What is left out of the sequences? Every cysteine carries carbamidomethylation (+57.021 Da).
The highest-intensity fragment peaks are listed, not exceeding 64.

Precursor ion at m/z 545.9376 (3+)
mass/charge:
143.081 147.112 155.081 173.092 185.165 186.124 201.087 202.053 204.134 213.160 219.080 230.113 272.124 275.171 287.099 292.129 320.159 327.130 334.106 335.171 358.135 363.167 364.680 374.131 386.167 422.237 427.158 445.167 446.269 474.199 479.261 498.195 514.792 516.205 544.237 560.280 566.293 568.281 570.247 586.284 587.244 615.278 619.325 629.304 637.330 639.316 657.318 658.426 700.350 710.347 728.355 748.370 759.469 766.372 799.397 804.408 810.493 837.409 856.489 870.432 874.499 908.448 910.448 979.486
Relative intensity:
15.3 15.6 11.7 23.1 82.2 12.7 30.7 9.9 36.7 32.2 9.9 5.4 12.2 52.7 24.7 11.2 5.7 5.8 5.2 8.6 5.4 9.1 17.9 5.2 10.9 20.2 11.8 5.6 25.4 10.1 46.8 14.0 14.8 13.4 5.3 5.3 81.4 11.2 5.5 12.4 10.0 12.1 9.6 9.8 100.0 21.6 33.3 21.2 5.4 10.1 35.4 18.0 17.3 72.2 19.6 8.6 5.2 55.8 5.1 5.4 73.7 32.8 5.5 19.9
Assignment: IVGGGDSAAAAEASGFAGK
Probability correct: 99%
Mods: none
Formula: C69H110N20O26
Monoisotopic mass: 1634.7900 Da
Share of listed intensity explained: 70%
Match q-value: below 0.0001
Source protein: Phosphoglycerate kinase (pgk, P62410)
Organism: Bdellovibrio bacteriovorus
Observed mass: 1634.791 Da
Residues the ladder does not order: I1-V2, G3-S7
Peak identities: AA internal (143.08); y1 (147.11); AE-CO internal (173.09); a2 (185.17); y2-H2O (186.12); AE internal (201.09); y2 (204.13); b2 (213.16); SAA internal (230.11); AAE internal (272.12); y3 (275.17); GGGD internal (287.10); SGF internal (292.13); ASGF internal (363.17); y4 (422.24); y5 (479.26); y13-H2O^2 (560.28); y6 (566.29); b7 (586.28); y7-H2O (619.33); y7 (637.33); b8-H2O (639.32); b8 (657.32); b9-H2O (710.35); b9 (728.36); y8 (766.37); b10 (799.40); y9 (837.41); b11 (870.43); y10 (908.45); y11 (979.49)

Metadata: Experimental condition: organism: Bdellovibrio bacteriovorus; material: cells; extract: whole cell extract; method: Q Exactive, HCD, 120 min gradient. The digest was prepared with trypsin. Frag. method: HCD.